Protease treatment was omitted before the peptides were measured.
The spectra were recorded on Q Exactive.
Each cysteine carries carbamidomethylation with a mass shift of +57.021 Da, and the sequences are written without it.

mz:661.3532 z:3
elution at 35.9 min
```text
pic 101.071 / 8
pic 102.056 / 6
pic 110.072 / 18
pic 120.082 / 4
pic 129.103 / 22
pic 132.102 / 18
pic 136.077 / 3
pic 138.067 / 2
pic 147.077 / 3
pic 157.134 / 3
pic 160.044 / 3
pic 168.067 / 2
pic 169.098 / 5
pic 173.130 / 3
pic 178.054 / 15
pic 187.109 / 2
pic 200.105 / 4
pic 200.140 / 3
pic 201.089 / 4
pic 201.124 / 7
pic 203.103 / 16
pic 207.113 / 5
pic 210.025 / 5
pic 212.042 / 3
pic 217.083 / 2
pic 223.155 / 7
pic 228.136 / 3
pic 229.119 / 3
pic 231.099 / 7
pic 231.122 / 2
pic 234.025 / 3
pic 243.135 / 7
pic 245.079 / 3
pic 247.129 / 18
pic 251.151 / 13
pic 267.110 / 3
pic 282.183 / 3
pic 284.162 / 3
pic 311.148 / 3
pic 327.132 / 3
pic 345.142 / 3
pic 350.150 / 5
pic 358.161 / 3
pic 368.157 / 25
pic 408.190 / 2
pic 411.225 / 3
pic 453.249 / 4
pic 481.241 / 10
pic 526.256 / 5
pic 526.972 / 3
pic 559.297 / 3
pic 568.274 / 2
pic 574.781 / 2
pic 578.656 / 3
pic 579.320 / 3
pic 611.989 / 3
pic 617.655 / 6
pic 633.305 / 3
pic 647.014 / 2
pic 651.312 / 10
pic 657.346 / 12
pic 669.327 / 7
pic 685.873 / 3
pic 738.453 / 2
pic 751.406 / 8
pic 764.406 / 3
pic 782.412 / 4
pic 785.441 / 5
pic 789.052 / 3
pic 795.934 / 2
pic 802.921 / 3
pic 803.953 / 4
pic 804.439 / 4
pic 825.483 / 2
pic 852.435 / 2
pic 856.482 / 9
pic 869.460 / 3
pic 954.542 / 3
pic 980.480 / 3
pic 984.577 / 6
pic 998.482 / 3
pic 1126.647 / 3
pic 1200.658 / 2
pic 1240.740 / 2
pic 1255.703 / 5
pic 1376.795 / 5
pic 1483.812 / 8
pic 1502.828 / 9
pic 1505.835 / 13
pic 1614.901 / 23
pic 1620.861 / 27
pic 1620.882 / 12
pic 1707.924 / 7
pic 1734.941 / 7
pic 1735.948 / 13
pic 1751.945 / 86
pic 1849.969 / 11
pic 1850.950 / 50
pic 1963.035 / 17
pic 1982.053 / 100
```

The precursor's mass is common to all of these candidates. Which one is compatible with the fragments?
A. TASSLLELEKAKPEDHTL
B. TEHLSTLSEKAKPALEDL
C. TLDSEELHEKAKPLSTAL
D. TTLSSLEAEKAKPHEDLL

B, that is, TEHLSTLSEKAKPALEDL. Per candidate, the matched b and y ions number 2 for A, 20 for B, 2 for C and 3 for D.

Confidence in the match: 99%
Annotated peaks: Imm-E (102.056); Imm-H (110.072); y_1 (132.102); internal PA (169.098); internal LS-CO (173.130); internal KA (200.140); internal LS (201.124); a_2 (203.103); internal SE (217.083); internal HL-CO (223.155); y_2-H2O (229.119); b_2 (231.099); internal LE (243.135); internal ED (245.079); y_2 (247.129); internal HL (251.151); internal EH (267.110); internal PAL (282.183); b_3-H2O (350.150); y_3-H2O (358.161); b_3 (368.157); internal PALE (411.225); a_4 (453.249); b_4 (481.241); internal PALED (526.256); b_5 (568.274); b_6-H2O (651.312); y_6 (657.346); b_6 (669.327); y_14^2+ (751.406); b_7-H2O (764.406); b_7 (782.412); y_7 (785.441); b_15^2+ (803.953); y_8 (856.482); b_9-H2O (980.480); y_9 (984.577); b_9 (998.482); y_11 (1200.658); y_14-H2O (1483.812); y_15 (1614.901); a_16 (1707.924); y_16-NH3 (1734.941); b_16 (1735.948); y_16 (1751.945); b_17 (1850.950); parent (1982.053)